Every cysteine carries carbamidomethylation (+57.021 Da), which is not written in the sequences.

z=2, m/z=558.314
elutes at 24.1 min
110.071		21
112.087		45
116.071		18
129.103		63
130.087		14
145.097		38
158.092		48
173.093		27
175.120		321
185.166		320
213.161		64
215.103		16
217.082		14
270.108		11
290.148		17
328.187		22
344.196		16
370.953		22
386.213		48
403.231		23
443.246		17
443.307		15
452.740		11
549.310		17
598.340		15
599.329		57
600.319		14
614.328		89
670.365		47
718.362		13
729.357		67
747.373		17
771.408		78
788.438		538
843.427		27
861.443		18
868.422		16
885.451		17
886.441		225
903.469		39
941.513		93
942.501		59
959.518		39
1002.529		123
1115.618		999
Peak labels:
175.120,y1 +R
290.148,y2 +D
403.231,y3 +I
344.196,y6^2 +AGR
788.438,y7 +T
903.469,y8 +D
1002.529,y9 +V
213.161,b2 +LV
328.187,b3 +D
941.513,b9
158.092,y1-NH3
598.340,y5-H2O
599.329,y5-NH3
670.365,y6-NH3
771.408,y7-NH3
386.213,y7-NH3^2
885.451,y8-H2O
886.441,y8-NH3
185.166,a2
549.310,prec-H2O^2
1115.618,prec
145.097,int. TA-CO
173.093,int. TA
215.103,int. VD
217.082,int. DT
112.087,imm. R-NH3
Best match: LVDTAGRIDR (confidence 99%)
PTMs: none
Elemental formula: C46H82N16O16
Share of listed intensity explained: 86%
Precursor neutral mass: 1114.613 Da

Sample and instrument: Protease: trypsin. MS instrument: Q Exactive.